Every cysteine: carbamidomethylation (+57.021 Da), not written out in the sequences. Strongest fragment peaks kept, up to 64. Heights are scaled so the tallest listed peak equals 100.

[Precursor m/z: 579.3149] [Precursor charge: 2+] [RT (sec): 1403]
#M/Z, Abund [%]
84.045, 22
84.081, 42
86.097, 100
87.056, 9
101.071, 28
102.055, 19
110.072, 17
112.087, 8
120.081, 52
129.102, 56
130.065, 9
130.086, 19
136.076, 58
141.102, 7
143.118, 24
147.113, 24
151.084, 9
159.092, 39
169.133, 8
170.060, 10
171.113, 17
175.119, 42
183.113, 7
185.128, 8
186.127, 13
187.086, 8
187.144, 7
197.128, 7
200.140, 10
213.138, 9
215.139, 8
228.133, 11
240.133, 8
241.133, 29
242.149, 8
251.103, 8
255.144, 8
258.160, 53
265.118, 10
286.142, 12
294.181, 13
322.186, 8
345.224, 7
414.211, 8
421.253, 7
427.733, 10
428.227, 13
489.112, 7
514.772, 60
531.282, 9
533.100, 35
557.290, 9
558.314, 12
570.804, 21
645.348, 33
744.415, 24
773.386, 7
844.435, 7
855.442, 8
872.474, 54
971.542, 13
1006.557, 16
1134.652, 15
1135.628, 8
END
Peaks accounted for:
mz,ion
175.12,y1 +R
322.19,y2 +F
421.25,y3 +V
558.31,y4 +H
645.35,y5 +S
744.42,y6 +V
872.47,y7 +Q
971.54,y8 +V
414.21,b3 +WVQ
855.44,y7-NH3
427.73,y7-H2O++
428.23,y7-NH3++
258.16,a2
570.80,parent-NH3++
84.05,Imm-Q-NH3
101.07,Imm-Q
110.07,Imm-H
112.09,Imm-R-NH3
120.08,Imm-F
159.09,Imm-W
Candidates, best first:
1. WVQVSHVFR (0.99)
PTMs: none
Chemical formula: C55H80N16O12
Calculated monoisotopic mass: 1156.6142 Da
Mass error: +0.9 ppm
Explained intensity: 38%
Cleavages seen: 8 of 8
Precursor neutral mass: 1156.615 Da

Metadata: Protein digestion was performed with trypsin. Instrument: Q Exactive HF, HCD.